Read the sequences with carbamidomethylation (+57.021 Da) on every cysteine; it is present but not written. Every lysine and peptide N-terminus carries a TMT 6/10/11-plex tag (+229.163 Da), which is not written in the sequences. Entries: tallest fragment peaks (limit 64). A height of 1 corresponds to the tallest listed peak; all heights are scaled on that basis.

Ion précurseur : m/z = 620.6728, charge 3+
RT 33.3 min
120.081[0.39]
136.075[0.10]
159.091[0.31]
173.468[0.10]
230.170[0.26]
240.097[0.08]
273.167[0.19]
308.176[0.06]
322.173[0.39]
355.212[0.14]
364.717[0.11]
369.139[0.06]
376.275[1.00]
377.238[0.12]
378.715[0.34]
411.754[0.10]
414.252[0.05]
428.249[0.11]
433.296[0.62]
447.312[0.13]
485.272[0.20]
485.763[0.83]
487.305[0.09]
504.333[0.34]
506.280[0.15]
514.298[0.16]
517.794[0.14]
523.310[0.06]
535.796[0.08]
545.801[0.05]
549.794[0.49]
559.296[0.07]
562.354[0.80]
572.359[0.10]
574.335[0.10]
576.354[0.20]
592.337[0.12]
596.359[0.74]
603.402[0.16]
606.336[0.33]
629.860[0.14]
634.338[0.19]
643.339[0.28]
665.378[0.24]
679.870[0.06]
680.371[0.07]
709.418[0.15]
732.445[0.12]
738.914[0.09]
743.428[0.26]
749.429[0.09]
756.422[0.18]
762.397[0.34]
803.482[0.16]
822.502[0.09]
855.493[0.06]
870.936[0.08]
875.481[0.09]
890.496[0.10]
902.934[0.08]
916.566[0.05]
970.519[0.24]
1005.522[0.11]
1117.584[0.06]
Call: FHELVDFFYGK
Conf.: confident, 99%
Also possible: none
Formula: C86[13C]8H132N16[15N]2O21
Calculated mass: 1859.0024 Da
Precursor mass error: -3.1 ppm
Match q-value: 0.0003
Protein: CNH domain-containing protein (CTHT_0004950, G0RY05)
Residues: 682-692
Precursor neutral mass: 1858.997 Da
Fragment ions: {"y1": 376.275, "y2": 433.296, "y3": 596.359, "y4": 743.428, "y5": 890.496, "y6": 1005.522, "b1": 377.238, "b2": 514.298, "b3": 643.339, "b3 2+": 322.173, "b4": 756.422, "b4 2+": 378.715, "b5": 855.493, "b5 2+": 428.249, "b6": 970.519, "b6 2+": 485.763, "b7": 1117.584, "b7 2+": 559.296, "imm F": 120.081, "imm Y": 136.075, "tag ion": 230.170}

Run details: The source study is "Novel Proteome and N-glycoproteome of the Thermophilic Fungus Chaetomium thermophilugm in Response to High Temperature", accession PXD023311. The analysed material came from Thermochaetoides thermophila. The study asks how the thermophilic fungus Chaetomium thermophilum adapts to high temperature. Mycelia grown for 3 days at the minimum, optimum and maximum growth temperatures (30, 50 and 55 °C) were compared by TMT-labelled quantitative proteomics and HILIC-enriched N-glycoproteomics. Conditions of this sample: strain: CGMCC 3.17990; material: mycelium; medium: CCM medium; time: 3 days growth; temperature: 30, 50 and 55 °C mixed in one TMT set; fraction: 1. The proteins had been digested by trypsin. Measured on Q Exactive Plus (HCD).